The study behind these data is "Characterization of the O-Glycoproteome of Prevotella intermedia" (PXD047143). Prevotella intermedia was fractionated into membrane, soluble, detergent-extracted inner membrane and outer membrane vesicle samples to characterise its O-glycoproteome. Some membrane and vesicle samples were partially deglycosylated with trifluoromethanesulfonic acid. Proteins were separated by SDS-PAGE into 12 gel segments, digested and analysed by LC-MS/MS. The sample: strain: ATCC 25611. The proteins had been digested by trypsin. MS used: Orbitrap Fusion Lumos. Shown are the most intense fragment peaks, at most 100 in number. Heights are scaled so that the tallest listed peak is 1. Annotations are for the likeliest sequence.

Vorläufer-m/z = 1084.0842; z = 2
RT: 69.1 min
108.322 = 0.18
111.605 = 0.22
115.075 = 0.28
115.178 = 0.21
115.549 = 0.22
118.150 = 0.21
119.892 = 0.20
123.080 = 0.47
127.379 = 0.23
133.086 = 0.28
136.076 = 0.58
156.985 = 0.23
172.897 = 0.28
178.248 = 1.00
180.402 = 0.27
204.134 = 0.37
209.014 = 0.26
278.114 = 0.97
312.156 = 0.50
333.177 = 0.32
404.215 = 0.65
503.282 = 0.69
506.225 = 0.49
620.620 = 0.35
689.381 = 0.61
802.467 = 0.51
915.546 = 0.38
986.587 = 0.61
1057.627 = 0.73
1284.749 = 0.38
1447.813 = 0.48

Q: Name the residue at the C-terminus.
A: Lysine [K].

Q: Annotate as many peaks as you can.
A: 204.134: y2 +GK, 333.177: y3 +E, 404.215: y4 +A, 503.282: y5 +V, 689.381: y7 +SV, 802.467: y8 +L, 915.546: y9 +L, 986.587: y10 +A, 1057.627: y11 +A, 1284.749: y13 +NL, 1447.813: y14 +Y, 278.114: b2 +YN, 506.225: b4 +ID, 136.076: immonium Y

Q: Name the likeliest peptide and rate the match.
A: YNIDTIYNLAALLSVVAEGK
Posterior probability: 99%

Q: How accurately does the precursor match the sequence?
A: Using the theoretical m/z of 1084.0859, one obtains an error of -1.6 ppm.

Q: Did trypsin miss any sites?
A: There are none.

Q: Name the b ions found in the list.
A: b2 and b4.

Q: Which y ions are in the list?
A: y2, y3, y4, y5, y7, y8, y9, y10, y11, y13 and y14.